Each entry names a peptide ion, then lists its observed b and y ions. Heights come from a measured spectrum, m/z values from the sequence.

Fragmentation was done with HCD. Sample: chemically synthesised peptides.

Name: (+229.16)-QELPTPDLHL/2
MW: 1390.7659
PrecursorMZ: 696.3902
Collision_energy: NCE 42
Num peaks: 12
269.161 609 y2+
358.229 280 b1+
382.245 70 y3+
487.271 999 b2+
497.272 20 y4+
594.325 60 y5+
600.355 899 b3+
697.408 80 b4+
792.425 10 y7+
798.456 220 b5+
1010.536 320 b7+
1123.620 30 b8+

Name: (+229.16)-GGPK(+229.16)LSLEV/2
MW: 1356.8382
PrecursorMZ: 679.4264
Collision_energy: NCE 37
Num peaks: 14
247.129 20 y2+
287.192 120 b1+
344.213 90 b2+
399.766 220 b4++
441.266 10 b3+
456.308 330 b5++
499.824 759 b6++
556.366 519 b7++
560.329 10 y5+
620.887 999 b8++
911.608 20 b5+
998.640 20 b6+
1014.640 60 y7+
1071.661 50 y8+

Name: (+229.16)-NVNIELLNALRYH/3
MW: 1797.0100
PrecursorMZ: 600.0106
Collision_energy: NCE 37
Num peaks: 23
156.077 509 y1+
294.666 10 y4++
319.140 80 y2+
330.185 40 y5++
344.213 170 b1+
387.206 60 y6++
443.282 340 b2+
443.748 60 y7++
475.241 90 y3+
500.290 10 y8++
557.324 999 b3+
588.325 200 y4+
659.362 270 y5+
670.409 519 b4+
740.446 120 b11++
773.405 689 y6+
799.451 979 b5+
821.978 30 b12++
886.489 330 y7+
912.535 310 b6+
999.573 150 y8+
1025.619 30 b7+
1128.616 60 y9+

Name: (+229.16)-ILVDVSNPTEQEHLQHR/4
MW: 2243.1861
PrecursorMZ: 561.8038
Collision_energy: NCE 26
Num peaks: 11
175.119 77 y1+
425.546 307 y10+++
456.338 230 b2+
555.407 230 b3+
589.289 154 y9++
637.815 999 y10++
670.434 999 b4+
694.837 154 y11++
738.353 230 y12++
769.502 230 b5+
856.534 154 b6+